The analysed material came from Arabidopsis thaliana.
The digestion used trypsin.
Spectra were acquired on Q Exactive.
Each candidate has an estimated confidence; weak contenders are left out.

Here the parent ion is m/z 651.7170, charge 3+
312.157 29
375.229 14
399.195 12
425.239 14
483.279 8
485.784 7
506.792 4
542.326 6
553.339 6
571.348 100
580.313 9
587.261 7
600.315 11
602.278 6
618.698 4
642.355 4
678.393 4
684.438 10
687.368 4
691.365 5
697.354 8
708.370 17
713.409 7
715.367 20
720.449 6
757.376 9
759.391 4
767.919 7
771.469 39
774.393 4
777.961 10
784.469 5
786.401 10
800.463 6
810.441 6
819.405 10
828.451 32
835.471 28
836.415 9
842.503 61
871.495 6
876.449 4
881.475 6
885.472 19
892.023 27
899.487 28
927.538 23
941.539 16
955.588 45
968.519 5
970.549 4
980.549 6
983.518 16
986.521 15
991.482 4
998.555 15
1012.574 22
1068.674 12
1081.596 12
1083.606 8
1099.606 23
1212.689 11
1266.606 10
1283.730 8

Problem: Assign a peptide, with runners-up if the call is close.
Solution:
  VAIDDKDKILASIPVDLK: near certain, 99%

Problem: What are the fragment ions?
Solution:
- int PVD, 312.157
- y3, 375.229
- int IPVD, 425.239
- y5-18, 553.339
- y5, 571.348
- y17(3+), 618.698
- b6, 642.355
- y6, 684.438
- y13(2+), 720.449
- b7, 757.376
- y7, 771.469
- y14(2+), 777.961
- y15(2+), 835.471
- y8, 842.503
- b8, 885.472
- y16(2+), 892.023
- y17(2+), 927.538
- y9, 955.588
- b9-18, 980.549
- b9, 998.555
- y10, 1068.674